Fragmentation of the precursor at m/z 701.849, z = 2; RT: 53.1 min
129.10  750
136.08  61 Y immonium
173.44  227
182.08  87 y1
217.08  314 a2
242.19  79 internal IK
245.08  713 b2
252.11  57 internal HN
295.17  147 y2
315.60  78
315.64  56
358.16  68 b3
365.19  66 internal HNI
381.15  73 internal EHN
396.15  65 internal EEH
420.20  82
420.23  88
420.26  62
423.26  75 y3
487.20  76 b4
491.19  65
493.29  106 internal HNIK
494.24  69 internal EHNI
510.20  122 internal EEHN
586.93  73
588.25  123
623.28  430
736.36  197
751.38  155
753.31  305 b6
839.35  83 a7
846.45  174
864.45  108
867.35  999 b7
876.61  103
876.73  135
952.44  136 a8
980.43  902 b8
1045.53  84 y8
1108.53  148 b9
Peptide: DEIEEHNIKIY - 99%
Modifications: none | Explained intensity: 62% | Species: Homo sapiens | Observed mass: 1401.683 Da

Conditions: Species of origin: Homo sapiens. Take into account that no protease digestion was applied to these peptides. Mass spectrometer: Orbitrap Fusion.